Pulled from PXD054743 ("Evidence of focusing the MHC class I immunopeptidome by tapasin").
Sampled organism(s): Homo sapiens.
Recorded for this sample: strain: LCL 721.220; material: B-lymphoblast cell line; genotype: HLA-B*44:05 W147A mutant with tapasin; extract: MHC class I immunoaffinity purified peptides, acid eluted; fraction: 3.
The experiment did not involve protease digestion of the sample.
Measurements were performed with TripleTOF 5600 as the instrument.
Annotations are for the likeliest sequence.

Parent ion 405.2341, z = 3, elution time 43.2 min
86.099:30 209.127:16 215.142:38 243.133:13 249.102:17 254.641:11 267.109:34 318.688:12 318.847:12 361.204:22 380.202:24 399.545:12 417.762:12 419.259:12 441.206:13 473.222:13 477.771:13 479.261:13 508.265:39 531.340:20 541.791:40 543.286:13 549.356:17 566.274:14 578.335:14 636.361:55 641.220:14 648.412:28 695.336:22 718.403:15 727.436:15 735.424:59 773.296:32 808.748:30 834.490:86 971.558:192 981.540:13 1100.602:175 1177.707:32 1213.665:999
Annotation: 361.204 y2 | 508.265 y3 | 254.641 y3²⁺ | 636.361 y4 | 318.688 y4²⁺ | 735.424 y5 | 834.490 y6 | 417.762 y6²⁺ | 971.558 y7 | 1100.602 y8 | 243.133 b2 | 380.202 b3 | 479.261 b4 | 578.335 b5 | 718.403 y5-NH3 | 477.771 y7-NH3²⁺ | 541.791 y8-H2O²⁺ | 215.142 a2 | 399.545 p-NH3³⁺ | 531.340 int VKFR | 86.099 L/I immonium
Hits:
* LEHVVKFRW (99%)
Elemental formula: C59H88N16O12 | Calculated monoisotopic mass: 1212.6768 Da | Matched intensity: 40% | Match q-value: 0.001 | Protein match: Exportin-5 (XPO5, Q9HAV4) | Position in protein: 71-79 | Taxon: Homo sapiens | Order not fixed by the main ion series: R8-W9